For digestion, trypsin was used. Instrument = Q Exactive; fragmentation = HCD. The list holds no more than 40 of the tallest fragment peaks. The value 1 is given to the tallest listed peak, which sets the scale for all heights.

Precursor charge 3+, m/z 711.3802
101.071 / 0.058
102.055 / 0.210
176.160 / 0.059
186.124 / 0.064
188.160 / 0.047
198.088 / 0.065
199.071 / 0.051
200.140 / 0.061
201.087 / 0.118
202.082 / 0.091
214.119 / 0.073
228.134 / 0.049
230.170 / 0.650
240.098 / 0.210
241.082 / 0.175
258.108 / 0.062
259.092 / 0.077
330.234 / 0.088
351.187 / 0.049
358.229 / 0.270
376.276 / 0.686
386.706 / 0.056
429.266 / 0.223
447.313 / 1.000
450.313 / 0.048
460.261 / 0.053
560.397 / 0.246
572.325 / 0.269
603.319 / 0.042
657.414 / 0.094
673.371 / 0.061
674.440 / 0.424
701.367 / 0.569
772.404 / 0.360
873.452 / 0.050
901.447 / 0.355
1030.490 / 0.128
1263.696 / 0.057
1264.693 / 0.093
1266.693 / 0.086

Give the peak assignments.
101.071 is immonium Q; 102.055 is immonium E; 186.124 is internal NV-CO; 200.140 is internal NL-CO; 201.087 is internal EA; 202.082 is internal SN; 214.119 is internal NV; 228.134 is internal NL; 230.170 is cleaved tag; 240.098 is internal EQ-H2O; 241.082 is internal EE-H2O; 258.108 is internal EQ; 259.092 is internal EE; 330.234 is a1; 358.229 is b1; 376.276 is y1; 429.266 is b2; 447.313 is y2; 560.397 is y3; 572.325 is b3; 657.414 is y4-NH3; 673.371 is a4; 674.440 is y4; 701.367 is b4; 772.404 is b5; 873.452 is a6; 901.447 is b6; 1030.490 is b7

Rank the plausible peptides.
{"[TMT6plex]-QAE[Methyl]EAEEQSNVNLAK[TMT6plex]": "90%"}